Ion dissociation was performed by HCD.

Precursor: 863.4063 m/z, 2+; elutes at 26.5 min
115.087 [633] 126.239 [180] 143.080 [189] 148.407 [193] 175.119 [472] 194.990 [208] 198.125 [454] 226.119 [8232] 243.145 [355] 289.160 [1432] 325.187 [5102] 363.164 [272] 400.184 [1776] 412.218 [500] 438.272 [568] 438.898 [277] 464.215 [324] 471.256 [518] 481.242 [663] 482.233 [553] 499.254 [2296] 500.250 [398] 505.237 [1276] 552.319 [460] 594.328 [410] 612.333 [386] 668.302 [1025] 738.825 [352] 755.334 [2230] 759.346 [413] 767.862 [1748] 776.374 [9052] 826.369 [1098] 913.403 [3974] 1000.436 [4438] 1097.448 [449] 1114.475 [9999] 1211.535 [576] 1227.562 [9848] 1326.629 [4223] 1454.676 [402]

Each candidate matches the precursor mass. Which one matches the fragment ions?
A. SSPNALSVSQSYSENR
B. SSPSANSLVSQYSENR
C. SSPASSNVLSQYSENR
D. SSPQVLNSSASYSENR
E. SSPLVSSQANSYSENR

The answer is D. Matched b and y ions per candidate: 7 for A, 6 for B, 6 for C, 16 for D and 7 for E.

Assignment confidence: 99%
Identified fragments: [(175.12, "y1"), (289.16, "y2"), (505.24, "y4"), (668.30, "y5"), (755.33, "y6"), (826.37, "y7"), (913.40, "y8"), (1000.44, "y9"), (1114.48, "y10"), (1227.56, "y11"), (1326.63, "y12"), (1454.68, "y13"), (776.37, "y14(2+)"), (400.18, "b4"), (499.25, "b5"), (612.33, "b6"), (1097.45, "y10-NH3"), (767.86, "y14-NH3(2+)"), (481.24, "b5-H2O"), (594.33, "b6-H2O"), (471.26, "a5"), (198.13, "int PQ-CO"), (226.12, "int PQ"), (325.19, "int PQV"), (412.22, "int SPQV"), (438.27, "int PQVL"), (552.32, "int PQVLN")]